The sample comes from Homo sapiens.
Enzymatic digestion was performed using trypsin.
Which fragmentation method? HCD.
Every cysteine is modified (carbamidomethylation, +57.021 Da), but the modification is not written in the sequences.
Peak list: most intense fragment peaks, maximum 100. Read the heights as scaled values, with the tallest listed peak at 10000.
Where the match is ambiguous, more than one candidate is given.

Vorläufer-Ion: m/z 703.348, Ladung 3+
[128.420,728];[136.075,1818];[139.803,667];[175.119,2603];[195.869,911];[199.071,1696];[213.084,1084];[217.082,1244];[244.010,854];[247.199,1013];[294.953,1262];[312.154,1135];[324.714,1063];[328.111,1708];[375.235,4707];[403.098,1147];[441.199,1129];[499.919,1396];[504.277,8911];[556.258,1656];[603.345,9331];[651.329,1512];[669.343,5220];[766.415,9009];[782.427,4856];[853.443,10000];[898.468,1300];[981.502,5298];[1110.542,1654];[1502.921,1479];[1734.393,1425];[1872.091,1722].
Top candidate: HVAM(ox)TLLDTEQSYVESLR [very high]
Molecular formula: C90H146N24O32S
Share of listed intensity explained: 78%
Protein match: Rho guanine nucleotide exchange factor 17 (ARHGEF17, Q96PE2)
Position in protein: 1069-1086
Organism: Homo sapiens
Precursor neutral mass: 2107.022 Da
Residues whose order the peaks leave open: H1-T5, D8-T9, S16-L17
Explained peaks: imm Y at 136.08; y1 at 175.12; int DT-H2O at 199.07; int DT at 217.08; y3 at 375.24; y4 at 504.28; b5 at 556.26; y5 at 603.35; b6-H2O at 651.33; b6 at 669.34; y6 at 766.42; b7 at 782.43; y7 at 853.44; y8 at 981.50; y9 at 1110.54